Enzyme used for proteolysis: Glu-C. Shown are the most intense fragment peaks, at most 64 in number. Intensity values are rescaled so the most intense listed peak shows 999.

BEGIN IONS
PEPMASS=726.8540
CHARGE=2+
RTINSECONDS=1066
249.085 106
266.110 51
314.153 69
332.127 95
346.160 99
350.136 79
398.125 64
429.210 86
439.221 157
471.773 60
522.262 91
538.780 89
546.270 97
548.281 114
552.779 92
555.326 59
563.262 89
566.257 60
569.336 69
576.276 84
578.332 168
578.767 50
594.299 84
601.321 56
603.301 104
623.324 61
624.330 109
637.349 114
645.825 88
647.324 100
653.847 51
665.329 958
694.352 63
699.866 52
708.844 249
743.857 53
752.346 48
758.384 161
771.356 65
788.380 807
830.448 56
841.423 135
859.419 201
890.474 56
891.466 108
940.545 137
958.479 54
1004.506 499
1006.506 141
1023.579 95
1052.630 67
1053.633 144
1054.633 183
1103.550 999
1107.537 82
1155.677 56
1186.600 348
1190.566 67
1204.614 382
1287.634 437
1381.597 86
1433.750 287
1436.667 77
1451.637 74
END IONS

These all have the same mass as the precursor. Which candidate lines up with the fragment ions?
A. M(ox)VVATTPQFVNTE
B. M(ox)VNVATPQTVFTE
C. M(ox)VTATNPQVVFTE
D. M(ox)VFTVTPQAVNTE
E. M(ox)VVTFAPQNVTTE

It is E, M(ox)VVTFAPQNVTTE. Per candidate, the matched b and y ions number 2 for A, 2 for B, 2 for C, 4 for D and 9 for E.

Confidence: firm, 99%
Identified fragments: b4-H2O (429.210), y5 (563.262), b5-H2O (576.276), b5 (594.299), b6-H2O (647.324), b6 (665.329), y7-NH3 (771.356), y7 (788.380), y8 (859.419), b9 (1004.506), b10 (1103.550), y10 (1107.537), b11-H2O (1186.600), b11 (1204.614), b12-H2O (1287.634)